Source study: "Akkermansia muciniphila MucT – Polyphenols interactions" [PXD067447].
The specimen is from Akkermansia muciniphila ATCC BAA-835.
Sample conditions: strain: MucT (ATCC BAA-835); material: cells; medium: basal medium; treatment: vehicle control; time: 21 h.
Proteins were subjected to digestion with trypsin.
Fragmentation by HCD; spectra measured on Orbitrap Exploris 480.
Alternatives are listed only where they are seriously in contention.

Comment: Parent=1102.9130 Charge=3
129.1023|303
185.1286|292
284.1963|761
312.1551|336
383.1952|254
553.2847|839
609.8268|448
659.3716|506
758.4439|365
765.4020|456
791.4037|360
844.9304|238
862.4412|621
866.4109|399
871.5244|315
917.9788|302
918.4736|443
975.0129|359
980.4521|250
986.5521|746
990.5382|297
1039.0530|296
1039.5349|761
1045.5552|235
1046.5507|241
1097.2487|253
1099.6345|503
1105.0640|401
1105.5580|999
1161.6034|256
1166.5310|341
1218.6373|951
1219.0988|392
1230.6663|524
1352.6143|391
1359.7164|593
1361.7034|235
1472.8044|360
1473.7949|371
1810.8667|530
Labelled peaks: 659.37 [y_6]; 758.44 [y_7 +V]; 871.52 [y_8 +I]; 986.55 [y_9 +D]; 1099.63 [y_10 +L]; 1230.67 [y_11 +M]; 1359.72 [y_12 +E]; 1472.80 [y_13 +L]; 791.40 [b_7]; 862.44 [b_8 +A]; 990.54 [b_9 +K]; 1105.56 [b_10 +D]; 553.28 [b_10++]; 1218.64 [b_11 +I]; 609.83 [b_11++]; 765.40 [b_14++ +PVD]; 129.10 [y_1-H2O]; 312.16 [int PVD]; 383.20 [int PVDA]
Likeliest peptide: GRIETYAAKDIPVDASFLEMLDIVNEGLVK - fairly high
Modified residues: none
Error: -1.4 ppm
Intensity explained: 56%
Bond coverage: 14 of 29
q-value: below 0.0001
Protein: 4Fe-4S ferredoxin iron-sulfur binding domain protein (Amuc_0984, B2UQS8)
Species: Akkermansia muciniphila
Precursor neutral mass: 3305.717 Da